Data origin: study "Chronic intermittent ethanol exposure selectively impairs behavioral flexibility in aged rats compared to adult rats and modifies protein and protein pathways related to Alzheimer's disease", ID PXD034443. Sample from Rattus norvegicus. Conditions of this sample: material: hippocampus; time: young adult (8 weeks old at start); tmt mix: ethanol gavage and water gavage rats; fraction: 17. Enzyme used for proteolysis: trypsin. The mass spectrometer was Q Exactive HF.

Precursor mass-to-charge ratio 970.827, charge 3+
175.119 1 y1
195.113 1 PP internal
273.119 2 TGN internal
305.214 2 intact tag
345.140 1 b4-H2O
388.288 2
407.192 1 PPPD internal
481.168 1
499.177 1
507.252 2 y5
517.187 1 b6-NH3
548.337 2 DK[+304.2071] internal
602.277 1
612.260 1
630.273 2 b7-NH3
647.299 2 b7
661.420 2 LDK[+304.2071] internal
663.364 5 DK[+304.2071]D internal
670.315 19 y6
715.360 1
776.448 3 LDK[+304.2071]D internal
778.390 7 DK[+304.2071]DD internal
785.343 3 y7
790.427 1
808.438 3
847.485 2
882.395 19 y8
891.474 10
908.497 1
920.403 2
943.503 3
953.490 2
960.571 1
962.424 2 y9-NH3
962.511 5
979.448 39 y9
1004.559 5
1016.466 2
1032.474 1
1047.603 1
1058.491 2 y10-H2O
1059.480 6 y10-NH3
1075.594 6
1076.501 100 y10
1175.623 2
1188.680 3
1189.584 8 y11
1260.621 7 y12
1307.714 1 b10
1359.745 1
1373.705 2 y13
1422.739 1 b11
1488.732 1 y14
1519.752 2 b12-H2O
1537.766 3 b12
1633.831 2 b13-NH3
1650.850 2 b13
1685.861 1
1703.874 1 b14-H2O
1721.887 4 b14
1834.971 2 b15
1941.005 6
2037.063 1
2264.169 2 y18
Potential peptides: {"SSSTGNLLDK[+304.2071]DDLALPPPDYGTSSR": 0.99}
Calculated monoisotopic mass: 2909.4579 Da | Bonds covered: 13 of 24 | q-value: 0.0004 | Protein: BAR/IMD domain-containing adapter protein 2 (Baiap2, Q6GMN2) | Taxon: Rattus norvegicus | Precursor neutral mass: 2909.459 Da